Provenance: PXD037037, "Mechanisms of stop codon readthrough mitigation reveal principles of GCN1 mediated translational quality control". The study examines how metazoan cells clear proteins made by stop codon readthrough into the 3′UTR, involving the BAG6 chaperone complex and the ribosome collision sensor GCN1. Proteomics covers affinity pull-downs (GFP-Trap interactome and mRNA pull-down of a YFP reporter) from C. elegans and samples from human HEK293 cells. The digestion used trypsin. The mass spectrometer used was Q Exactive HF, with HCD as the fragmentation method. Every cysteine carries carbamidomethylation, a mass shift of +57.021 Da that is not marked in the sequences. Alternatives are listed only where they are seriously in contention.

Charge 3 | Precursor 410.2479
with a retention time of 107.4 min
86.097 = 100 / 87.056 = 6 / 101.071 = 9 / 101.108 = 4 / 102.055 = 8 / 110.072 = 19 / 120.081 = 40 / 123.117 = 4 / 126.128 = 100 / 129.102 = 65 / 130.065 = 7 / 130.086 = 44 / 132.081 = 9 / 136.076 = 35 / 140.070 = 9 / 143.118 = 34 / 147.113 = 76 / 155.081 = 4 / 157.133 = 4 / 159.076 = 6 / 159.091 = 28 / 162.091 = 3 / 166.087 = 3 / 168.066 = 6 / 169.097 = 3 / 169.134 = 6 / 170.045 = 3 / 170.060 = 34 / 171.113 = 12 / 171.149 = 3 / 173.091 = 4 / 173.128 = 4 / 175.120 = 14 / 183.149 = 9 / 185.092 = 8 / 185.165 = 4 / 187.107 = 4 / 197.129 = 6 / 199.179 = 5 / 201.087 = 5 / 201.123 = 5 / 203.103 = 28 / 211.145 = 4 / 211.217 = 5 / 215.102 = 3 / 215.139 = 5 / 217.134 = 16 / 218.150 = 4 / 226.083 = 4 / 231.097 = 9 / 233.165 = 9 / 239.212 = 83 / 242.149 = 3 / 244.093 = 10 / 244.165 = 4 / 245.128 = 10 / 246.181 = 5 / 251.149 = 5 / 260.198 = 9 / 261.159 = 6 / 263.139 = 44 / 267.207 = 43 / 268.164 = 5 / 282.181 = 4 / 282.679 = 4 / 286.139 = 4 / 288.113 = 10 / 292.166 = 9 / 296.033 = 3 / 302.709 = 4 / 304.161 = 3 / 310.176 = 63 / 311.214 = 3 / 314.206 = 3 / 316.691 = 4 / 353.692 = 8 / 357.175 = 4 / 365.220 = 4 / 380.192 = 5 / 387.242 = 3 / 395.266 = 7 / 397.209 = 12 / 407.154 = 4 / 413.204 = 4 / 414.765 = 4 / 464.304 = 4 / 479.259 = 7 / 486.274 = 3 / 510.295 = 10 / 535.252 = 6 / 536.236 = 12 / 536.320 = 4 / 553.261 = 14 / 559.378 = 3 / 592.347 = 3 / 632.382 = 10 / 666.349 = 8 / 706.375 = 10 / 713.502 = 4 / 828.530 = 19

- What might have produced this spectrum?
  TEAVDALRLLK
Confidence: almost certain
Alternative assignments: none found

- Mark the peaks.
  147.11: y1+
260.20: y2+
713.50: y6+
828.53: y7+
414.77: y7++
464.30: y8++
231.10: b2+
129.10: y1-H2O+
130.09: y1-NH3+
203.10: a2+
286.14: int(AVD)
357.18: int(AVDA)
86.10: Imm-L/I
101.11: Imm-K
102.06: Imm-E

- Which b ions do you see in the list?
  b2.

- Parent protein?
  Vitellogenin-3 (vit-3, Q9N4J2, Caenorhabditis elegans), residues 541 to 551; it is shared, with other genes numbering 2.